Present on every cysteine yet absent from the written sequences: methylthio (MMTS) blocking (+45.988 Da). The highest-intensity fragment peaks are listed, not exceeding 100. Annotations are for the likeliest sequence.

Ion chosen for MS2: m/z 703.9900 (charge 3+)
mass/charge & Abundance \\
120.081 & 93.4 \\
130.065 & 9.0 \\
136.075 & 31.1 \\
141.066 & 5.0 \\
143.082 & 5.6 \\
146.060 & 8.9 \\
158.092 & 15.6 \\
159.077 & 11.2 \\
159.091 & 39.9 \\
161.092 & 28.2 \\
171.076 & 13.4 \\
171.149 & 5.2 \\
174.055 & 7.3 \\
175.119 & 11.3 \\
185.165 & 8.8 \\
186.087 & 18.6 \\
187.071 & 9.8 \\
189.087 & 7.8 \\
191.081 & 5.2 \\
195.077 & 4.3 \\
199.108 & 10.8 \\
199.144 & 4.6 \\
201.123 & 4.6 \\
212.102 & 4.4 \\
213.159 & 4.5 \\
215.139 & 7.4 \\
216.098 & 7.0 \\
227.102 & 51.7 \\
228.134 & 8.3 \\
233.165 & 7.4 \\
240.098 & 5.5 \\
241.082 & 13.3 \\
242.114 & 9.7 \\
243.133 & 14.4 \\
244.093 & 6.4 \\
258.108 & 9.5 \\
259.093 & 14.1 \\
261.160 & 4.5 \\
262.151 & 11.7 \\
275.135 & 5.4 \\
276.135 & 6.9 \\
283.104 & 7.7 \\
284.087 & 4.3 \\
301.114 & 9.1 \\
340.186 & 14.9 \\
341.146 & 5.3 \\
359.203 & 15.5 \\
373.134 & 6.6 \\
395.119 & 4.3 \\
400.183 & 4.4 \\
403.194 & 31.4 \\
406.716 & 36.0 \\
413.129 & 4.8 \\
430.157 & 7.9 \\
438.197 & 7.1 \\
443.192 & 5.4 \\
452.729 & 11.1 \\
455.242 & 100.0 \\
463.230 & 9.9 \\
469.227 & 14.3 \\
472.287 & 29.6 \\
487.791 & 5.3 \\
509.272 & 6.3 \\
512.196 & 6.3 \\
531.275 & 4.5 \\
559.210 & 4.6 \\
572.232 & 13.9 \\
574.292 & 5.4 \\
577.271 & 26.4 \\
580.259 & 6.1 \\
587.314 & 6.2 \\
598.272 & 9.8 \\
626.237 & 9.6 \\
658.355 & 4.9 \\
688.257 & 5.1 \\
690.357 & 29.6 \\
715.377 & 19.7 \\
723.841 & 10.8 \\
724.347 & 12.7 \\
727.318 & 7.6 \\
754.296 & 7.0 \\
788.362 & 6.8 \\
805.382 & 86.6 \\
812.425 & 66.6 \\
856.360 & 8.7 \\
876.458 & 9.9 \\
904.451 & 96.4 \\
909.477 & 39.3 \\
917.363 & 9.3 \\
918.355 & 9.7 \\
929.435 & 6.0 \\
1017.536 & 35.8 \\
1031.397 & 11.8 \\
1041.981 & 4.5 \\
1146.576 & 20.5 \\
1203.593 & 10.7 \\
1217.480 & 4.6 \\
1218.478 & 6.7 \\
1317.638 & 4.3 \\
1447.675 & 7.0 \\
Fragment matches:
ion	m/z
y1	175.12
y2	262.15
y3	359.20
y4	472.29
y5	587.31
y6	658.36
y7	715.38
y8	812.43
y8^2	406.72
y9	909.48
y9^2	455.24
b4	443.19
b5	572.23
y1-NH3	158.09
y4-NH3^2	228.13
a2	171.08
internal GAD	244.09
internal PEL	340.19
internal PGAD	341.15
internal PPGAD	438.20
internal PELE	469.23
internal PELEE	598.27
internal PELEEE	727.32
Imm-F	120.08
Match: [-17.0265]-QSFPELEEEEPPGADLPSR, probability 0.99
Modifications: cyclisation to pyroglutamate on the N-terminus; Monoisotopic mass: 2108.9538 Da; Precursor mass error: -2.7 ppm; Matched intensity: 36%; Bond coverage: 11 of 18; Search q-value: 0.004; Protein: RNA helicase (AXG93_4735s1010, A0A176WQ92); Residues: 552-570; Organism: Marchantia polymorpha; Measured neutral mass: 2108.948 Da

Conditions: This one is from Marchantia polymorpha. Cleavage enzyme: trypsin. Spectra from Orbitrap Exploris 480, fragmentation method HCD.